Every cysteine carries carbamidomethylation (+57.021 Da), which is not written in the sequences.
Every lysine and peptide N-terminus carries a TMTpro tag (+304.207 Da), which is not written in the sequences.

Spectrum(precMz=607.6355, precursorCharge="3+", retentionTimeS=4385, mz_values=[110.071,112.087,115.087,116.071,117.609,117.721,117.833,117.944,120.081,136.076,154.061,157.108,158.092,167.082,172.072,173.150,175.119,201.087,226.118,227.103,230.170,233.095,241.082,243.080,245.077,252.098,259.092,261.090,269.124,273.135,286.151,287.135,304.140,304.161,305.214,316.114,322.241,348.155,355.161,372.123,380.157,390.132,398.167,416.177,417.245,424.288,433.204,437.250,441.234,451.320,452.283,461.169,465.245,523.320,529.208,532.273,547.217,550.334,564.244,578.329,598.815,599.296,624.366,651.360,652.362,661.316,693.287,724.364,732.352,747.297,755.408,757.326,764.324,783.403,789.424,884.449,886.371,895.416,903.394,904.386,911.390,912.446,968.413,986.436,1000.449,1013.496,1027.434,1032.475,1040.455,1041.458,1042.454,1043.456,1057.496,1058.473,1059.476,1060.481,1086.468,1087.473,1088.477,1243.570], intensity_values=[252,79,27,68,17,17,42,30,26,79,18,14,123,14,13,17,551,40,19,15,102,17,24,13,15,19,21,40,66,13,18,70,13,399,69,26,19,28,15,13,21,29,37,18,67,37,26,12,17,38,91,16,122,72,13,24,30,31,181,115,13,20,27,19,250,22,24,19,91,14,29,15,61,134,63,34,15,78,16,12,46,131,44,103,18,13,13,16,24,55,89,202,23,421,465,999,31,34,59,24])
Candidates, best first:
* CIPNHYAEDLER (prob. 0.99)
PTMs: only the fixed ones; Formula: C72[13C]7H122N20[15N]2O25S; Precursor mass error: -0.1 ppm; Matched intensity: 32%; Backbone bonds with an ion: 10 of 11; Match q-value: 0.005; Source protein: Hypoxanthine-guanine phosphoribosyltransferase (HPRT1, P00492); Residues: 23-34; Taxon: Homo sapiens
Explained peaks: 175.119 = y1 | 304.161 = y2 | 417.245 = y3 | 532.273 = y4 | 661.316 = y5 | 732.352 = y6 | 895.416 = y7 | 1032.475 = y8 | 1243.570 = y10 | 465.245 = b1 | 578.329 = b2 | 789.424 = b4 | 157.108 = y1-H2O | 158.092 = y1-NH3 | 286.151 = y2-H2O | 287.135 = y2-NH3 | 437.250 = a1 | 550.334 = a2 | 316.114 = int(AED) | 110.071 = immonium H | 112.087 = immonium R-NH3 | 136.076 = immonium Y | 305.214 = whole tag

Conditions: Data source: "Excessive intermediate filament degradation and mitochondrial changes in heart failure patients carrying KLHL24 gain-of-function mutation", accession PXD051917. This sample is of Homo sapiens origin. The digesting enzyme was trypsin. Data were collected with HCD fragmentation on Orbitrap Exploris 480.